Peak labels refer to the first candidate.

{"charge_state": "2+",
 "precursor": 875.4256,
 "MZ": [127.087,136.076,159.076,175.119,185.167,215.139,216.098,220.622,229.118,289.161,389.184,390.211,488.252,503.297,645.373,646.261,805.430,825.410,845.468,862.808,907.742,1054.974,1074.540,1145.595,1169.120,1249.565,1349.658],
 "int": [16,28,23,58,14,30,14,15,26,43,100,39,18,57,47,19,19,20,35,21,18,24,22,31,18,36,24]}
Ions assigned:
- 175.119: y1
- 503.297: y5
- 645.373: y7
- 289.161: y3
- 390.211: y4
- 845.468: y9
- 1145.595: y12
- 215.139: a2
- 1349.658: y14
- 159.076: internal-AS
- 1074.540: y11
- 216.098: internal-ASG
Peptide candidates: {"EIASGM[Oxidation]ANDSLAALTGGR": 0.99}
Monoisotopic mass: 1748.8363 Da; Mass error: +0.2 ppm; Explained intensity: 52%; Backbone bonds with an ion: 9 of 17; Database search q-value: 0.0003; Precursor neutral mass: 1748.837 Da; Order not shown by the fragments: E1-S4, G5-M6, N8-D9, S10-L11

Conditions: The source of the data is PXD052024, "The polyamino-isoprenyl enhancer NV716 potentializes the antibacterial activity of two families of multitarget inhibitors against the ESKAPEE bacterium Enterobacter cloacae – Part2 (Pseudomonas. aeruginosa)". The sample was sourced from Pseudomonas aeruginosa BWHPSA046. Conditions of this sample: strain: PAO1; material: total cell lysate; extract: streptavidin enrichment of desthiobiotin-clicked proteins. Protease for the digest: trypsin. The instrument used was Q Exactive Plus. Note that fragments of known charge are reported as if singly charged.